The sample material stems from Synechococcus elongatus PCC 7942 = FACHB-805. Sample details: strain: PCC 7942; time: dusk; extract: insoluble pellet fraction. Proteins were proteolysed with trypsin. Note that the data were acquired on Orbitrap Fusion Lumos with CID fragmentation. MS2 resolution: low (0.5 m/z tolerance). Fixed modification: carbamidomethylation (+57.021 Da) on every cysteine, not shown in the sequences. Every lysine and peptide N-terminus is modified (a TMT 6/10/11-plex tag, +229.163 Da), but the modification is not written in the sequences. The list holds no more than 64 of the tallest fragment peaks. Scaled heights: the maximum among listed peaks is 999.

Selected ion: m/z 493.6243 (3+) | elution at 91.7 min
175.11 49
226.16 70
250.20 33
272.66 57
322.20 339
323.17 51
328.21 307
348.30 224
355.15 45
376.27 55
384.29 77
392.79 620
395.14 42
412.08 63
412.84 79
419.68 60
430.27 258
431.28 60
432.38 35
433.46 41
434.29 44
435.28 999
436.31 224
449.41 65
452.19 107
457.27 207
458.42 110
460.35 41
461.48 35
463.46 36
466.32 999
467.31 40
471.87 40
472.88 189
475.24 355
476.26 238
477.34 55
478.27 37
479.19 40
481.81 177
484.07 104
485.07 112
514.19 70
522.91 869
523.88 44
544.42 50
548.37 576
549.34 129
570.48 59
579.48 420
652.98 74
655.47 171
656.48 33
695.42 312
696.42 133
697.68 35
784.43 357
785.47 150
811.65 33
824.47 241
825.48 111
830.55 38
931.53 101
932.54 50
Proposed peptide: LSPQEFLIFR
Confidence: 99%
Modified residues: only the fixed ones
Calculated monoisotopic mass: 1477.8496 Da
Share of listed intensity explained: 74%
Bonds covered: 7 of 9
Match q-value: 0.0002
Precursor neutral mass: 1477.851 Da
Stretches of unproven order: L1-S2, P3-Q4
What each peak is: 175.11 is y1 +R, 322.20 is y2 +F, 435.28 is y3 +I, 548.37 is y4 +L, 695.42 is y5 +F, 348.30 is y5²⁺, 824.47 is y6 +E, 412.84 is y6²⁺, 430.27 is b2 +LS, 655.47 is b4 +PQ, 328.21 is b4²⁺, 784.43 is b5 +E, 392.79 is b5²⁺, 931.53 is b6 +F, 466.32 is b6²⁺, 522.91 is b7²⁺ +L, 579.48 is b8²⁺ +I, 652.98 is b9²⁺ +F, 457.27 is b6-H2O²⁺, 431.28 is b2 13C, 436.31 is y3 13C, 549.34 is y4 13C, 656.48 is b4 13C, 696.42 is y5 13C, 785.47 is b5 13C, 825.48 is y6 13C, 932.54 is b6 13C